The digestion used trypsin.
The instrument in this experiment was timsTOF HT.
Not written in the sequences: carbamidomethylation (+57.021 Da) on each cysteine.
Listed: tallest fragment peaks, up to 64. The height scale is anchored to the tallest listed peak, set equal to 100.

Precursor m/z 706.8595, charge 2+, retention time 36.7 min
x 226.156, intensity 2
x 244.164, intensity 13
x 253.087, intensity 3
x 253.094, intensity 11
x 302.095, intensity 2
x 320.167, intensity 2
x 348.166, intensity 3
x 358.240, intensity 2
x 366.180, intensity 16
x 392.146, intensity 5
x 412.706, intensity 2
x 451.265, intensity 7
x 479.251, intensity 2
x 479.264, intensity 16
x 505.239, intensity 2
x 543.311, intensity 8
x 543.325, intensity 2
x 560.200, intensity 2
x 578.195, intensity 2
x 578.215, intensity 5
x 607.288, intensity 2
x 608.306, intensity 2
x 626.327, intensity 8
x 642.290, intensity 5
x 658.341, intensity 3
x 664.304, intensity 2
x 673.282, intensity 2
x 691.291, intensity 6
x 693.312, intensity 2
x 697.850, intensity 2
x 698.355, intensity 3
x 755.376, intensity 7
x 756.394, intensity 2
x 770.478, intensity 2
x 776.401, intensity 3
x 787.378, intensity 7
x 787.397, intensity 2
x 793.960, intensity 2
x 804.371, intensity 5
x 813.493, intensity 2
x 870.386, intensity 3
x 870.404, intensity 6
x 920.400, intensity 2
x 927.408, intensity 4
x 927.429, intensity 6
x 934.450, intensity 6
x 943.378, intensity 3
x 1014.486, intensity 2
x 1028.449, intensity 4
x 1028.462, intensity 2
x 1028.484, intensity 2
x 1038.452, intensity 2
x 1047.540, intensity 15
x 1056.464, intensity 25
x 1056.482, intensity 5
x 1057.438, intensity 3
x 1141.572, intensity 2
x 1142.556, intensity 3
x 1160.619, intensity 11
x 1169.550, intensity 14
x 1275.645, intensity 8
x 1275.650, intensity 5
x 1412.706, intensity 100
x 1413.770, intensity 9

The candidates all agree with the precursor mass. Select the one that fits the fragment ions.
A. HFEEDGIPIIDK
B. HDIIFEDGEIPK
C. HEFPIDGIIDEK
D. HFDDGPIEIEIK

Option B: HDIIFEDGEIPK. For the b and y ions, the match counts are 1 for A, 17 for B, 1 for C and 1 for D.

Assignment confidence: 99%
Peak assignments: 226.156 -> y2-H2O, 244.164 -> y2, 253.094 -> b2, 348.166 -> b3-H2O, 366.180 -> b3, 392.146 -> int. FED, 451.265 -> a4, 479.264 -> b4, 543.311 -> y5, 626.327 -> b5, 658.341 -> y6, 697.850 -> precursor-H2O^2+, 698.355 -> precursor-NH3^2+, 755.376 -> b6, 787.378 -> y7, 870.404 -> b7, 927.429 -> b8, 934.450 -> y8, 1028.462 -> a9, 1038.452 -> b9-H2O, 1047.540 -> y9, 1056.464 -> b9, 1160.619 -> y10, 1169.550 -> b10, 1275.645 -> y11, 1412.706 -> precursor